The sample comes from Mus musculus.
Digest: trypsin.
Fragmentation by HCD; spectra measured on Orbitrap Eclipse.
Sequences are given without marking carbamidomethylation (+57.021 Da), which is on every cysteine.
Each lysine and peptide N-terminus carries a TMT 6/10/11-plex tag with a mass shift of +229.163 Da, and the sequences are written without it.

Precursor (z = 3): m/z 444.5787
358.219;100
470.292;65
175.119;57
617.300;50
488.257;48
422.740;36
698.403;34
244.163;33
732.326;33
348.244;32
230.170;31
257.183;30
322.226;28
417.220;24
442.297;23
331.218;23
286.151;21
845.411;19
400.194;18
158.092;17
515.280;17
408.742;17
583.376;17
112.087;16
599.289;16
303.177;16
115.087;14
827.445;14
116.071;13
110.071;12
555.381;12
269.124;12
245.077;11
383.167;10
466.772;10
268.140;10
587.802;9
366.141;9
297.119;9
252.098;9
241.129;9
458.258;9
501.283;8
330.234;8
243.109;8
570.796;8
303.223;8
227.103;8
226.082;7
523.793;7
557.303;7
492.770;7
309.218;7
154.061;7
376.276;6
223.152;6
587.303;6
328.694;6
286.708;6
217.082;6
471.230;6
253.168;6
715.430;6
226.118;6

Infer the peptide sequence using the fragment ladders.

For the precursor at m/z 444.5787 in charge state 3+, the neutral mass is 1330.714 Da.

y ladder, read from the C-terminal end, beginning with water plus a proton (19.018):
y1 175.119: +156.101 = R
y2 303.177: +128.058 = Q
y3 417.220: +114.043 = N
y4 488.257: +71.037 = A
y5 617.300: +129.043 = E
y6 732.326: +115.026 = D
y7 845.411: +113.085 = L/I
End of the y ladder to MH+: 486.31 = tentatively R + T, after taking off the terminal +229.16, order unknown

b ladder, starting at 1.007 for a proton, read from the N-terminus:
b1 331.218: +330.211 = T with the terminal +229.16
b(n) 715.430: +384.212 = an unread stretch

b 331.218 plus y 845.411 differs from the neutral mass plus two protons by 156.10 = R

The spectrum is assigned to TRIDEANQR, calculated mass 1330.716 Da. These steps cannot tell L from I.

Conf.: 0.99
Ions assigned: imm(R-NH3) at 112.09; y1-NH3 at 158.09; y1 at 175.12; internal DE-CO at 217.08; intact tag at 230.17; internal NQ at 243.11; b2^2+ at 244.16; internal DE at 245.08; y2-NH3 at 286.15; y2 at 303.18; a1 at 303.22; b1 at 331.22; b4^2+ at 358.22; y3-NH3 at 400.19; y3 at 417.22; b5^2+ at 422.74; b6^2+ at 458.26; b2-NH3 at 470.29; y4-NH3 at 471.23; y4 at 488.26; b7^2+ at 515.28; b8-NH3^2+ at 570.80; b3-NH3 at 583.38; y5-H2O at 599.29; y5 at 617.30; b4-NH3 at 698.40; b4 at 715.43; y6 at 732.33; b5-NH3 at 827.45; y7 at 845.41